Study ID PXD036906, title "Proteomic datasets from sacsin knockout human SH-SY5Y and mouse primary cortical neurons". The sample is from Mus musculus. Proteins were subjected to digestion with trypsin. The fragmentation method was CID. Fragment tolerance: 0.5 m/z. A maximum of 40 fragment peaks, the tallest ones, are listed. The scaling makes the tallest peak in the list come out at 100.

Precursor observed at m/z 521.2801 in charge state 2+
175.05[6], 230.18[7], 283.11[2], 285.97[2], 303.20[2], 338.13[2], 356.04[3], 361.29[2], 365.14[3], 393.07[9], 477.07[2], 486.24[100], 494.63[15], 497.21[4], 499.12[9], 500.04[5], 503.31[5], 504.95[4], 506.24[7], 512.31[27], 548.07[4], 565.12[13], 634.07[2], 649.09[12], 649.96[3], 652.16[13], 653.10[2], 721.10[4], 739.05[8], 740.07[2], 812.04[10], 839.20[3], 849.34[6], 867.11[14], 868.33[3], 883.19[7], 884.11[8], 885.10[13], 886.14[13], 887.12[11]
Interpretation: [TMT6plex]-YTASSQR [almost certain]
Modified residues: a TMT 6/10/11-plex tag on the N-terminus; Theoretical neutral mass: 1040.5454 Da; Intensity explained: 36%; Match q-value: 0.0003; From protein: Xylosyl- and glucuronyltransferase LARGE1 (Large1, Q9Z1M7); Residues whose order the peaks leave open: none
Annotation: y1 175.05, y2-NH3 285.97, a1 365.14, b1 393.07, y4 477.07, prec-H2O(2+) 512.31, y5 548.07, b3 565.12, b4-H2O 634.07, y6 649.09, y6 iso1 649.96, b4 652.16, b4 iso1 653.10, b5-H2O 721.10, b5 739.05, b5 iso1 740.07, b6-H2O 849.34, b6 867.11